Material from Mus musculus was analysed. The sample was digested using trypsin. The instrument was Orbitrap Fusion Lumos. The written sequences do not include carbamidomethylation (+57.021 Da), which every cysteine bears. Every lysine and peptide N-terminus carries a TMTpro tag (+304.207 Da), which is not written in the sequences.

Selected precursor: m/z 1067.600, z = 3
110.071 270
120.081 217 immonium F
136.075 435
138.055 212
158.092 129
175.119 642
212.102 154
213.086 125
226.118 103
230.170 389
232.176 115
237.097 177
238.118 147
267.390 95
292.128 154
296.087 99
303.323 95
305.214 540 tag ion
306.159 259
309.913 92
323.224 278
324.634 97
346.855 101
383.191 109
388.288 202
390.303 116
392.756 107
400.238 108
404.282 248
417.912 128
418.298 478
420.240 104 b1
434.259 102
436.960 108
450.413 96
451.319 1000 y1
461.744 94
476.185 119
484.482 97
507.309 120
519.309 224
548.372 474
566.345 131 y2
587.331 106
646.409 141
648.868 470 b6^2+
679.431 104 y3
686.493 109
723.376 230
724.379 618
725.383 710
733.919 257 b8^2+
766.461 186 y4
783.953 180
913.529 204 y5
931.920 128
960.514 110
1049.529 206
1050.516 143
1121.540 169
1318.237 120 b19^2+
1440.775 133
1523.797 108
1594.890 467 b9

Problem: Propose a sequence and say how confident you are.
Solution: {"DKEVTDLGQLPDPTGIFSLDK": "firm"}

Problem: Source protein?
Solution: Nik-related protein kinase (Nrk, Q9R0G8), residues 9 to 29.

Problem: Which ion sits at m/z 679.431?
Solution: m/z 679.431, ion y3, the last 3 residues (LDK), charge 1+.